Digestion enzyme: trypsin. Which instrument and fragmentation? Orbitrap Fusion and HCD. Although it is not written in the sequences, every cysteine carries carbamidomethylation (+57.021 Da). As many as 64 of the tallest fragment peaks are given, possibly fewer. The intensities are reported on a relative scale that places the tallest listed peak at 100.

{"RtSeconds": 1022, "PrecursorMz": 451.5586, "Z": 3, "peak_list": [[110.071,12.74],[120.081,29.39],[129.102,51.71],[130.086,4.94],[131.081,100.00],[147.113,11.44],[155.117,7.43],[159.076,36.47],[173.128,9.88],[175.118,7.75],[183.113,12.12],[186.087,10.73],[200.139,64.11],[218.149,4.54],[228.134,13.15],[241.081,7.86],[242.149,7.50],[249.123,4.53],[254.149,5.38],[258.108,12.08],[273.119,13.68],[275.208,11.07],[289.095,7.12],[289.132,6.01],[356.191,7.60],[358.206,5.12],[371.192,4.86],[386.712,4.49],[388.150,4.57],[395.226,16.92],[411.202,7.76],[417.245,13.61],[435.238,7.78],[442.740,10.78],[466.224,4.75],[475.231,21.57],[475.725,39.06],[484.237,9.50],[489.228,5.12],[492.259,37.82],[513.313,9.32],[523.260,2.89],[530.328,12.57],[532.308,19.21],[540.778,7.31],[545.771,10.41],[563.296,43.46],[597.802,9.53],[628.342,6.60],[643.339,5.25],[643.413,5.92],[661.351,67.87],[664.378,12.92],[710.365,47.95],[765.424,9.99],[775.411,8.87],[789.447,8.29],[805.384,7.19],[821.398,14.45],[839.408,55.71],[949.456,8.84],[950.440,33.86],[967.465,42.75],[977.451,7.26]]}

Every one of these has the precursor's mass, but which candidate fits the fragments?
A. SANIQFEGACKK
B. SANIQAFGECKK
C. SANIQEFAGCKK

C; SANIQEFAGCKK. How many b and y ions does each candidate match? 11 for A, 10 for B and 13 for C.

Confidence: 99%
Marked peaks:
131.081  a2
200.139  internal-NI-CO
839.408  y7
129.102  y1-H2O
710.365  y6
563.296  y5
967.465  y8
475.725  y8-NH3++
492.259  y4
159.076  b2
950.440  y8-NH3
120.081  imm(F)
475.231  y4-NH3
821.398  y7-H2O
273.119  b3
228.134  internal-NI
258.108  internal-QE
147.113  y1
275.208  y2
186.087  internal-AN
597.802  y10++
484.237  y8++
949.456  y8-H2O
435.238  y3
411.202  y7-H2O++
356.191  internal-NIQ
242.149  internal-IQ
540.778  y9++
289.095  internal-AGC
289.132  internal-CK
130.086  y1-NH3
371.192  internal-IQE